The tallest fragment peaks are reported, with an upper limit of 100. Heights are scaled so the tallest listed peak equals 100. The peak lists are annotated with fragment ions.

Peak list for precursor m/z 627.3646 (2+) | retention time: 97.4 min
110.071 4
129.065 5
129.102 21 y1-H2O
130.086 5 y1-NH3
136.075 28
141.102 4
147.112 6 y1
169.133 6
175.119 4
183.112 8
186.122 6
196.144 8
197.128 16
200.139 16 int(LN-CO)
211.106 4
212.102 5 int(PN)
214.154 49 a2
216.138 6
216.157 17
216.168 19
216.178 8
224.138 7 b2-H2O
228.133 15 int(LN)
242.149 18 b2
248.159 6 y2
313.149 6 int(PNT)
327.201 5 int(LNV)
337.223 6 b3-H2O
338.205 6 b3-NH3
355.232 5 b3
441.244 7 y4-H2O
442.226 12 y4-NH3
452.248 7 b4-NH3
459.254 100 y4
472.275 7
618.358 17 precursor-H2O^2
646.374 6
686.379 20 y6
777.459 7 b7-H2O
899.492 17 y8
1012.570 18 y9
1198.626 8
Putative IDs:
- QILNVNIPNTK 0.99
PTMs: none | Calculated monoisotopic mass: 1252.7139 Da | Mass error: +0.6 ppm | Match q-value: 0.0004 | Observed mass: 1252.715 Da

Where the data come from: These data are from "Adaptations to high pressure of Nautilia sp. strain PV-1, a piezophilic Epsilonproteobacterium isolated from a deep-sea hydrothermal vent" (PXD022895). Biological source: Nautilia sp. PV-1. Recorded for this sample: strain: PV-1; material: cells; genome: NZ_CP026530. The digestion used trypsin. The instrument in this experiment was Q Exactive HF.